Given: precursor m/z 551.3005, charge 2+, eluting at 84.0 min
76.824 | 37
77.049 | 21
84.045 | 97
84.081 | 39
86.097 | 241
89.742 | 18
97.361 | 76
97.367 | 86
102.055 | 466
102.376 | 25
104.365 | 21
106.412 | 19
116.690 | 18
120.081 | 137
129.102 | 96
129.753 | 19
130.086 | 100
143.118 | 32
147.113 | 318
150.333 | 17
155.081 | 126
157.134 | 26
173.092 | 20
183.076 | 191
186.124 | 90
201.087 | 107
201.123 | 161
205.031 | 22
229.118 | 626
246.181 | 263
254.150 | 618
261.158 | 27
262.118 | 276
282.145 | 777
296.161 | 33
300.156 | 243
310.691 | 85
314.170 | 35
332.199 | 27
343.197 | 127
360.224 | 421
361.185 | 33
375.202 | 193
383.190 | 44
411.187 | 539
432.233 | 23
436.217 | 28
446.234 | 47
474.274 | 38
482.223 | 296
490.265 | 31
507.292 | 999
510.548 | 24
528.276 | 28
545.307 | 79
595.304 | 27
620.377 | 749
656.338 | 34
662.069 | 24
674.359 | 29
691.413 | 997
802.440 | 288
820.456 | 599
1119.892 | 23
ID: (-17.03)-QAVEALFNVK (99%)
Precursor mass error: -0.1 ppm
Explained intensity: 92%
Bond coverage: 8 of 9
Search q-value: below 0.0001
Protein match: Large ribosomal subunit protein uL23 (rplW, A1B029)
Location: 44-53
Order not shown by the fragments: Q1-A2
Fragment matches:
* 84.045 = a1
* 84.081 = immonium K-17
* 86.097 = immonium L/I
* 102.055 = immonium E
* 120.081 = immonium F
* 129.102 = y1-18
* 130.086 = y1-17
* 147.113 = y1
* 155.081 = a2
* 173.092 = internal-EA-28
* 183.076 = b2
* 201.087 = internal-EA
* 201.123 = internal-VE-28
* 229.118 = internal-VE
* 246.181 = y2
* 254.150 = a3
* 261.158 = internal-LF
* 262.118 = internal-FN
* 282.145 = b3
* 296.161 = internal-EAL-18
* 300.156 = internal-AVE
* 310.691 = y5^2+
* 314.170 = internal-EAL
* 332.199 = internal-ALF
* 343.197 = y3-17
* 360.224 = y3
* 361.185 = internal-FNV
* 375.202 = internal-LFN
* 383.190 = a4
* 411.187 = b4
* 482.223 = b5
* 490.265 = y4-17
* 507.292 = y4
* 595.304 = b6
* 620.377 = y5
* 691.413 = y6
* 802.440 = y7-18
* 820.456 = y7

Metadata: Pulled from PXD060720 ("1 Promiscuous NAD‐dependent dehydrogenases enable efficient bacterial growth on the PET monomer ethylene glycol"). Species of origin: Paracoccus denitrificans SD1. Conditions of this sample: material: cells. Cleavage enzyme: trypsin. These are HCD spectra acquired on Orbitrap Exploris 480.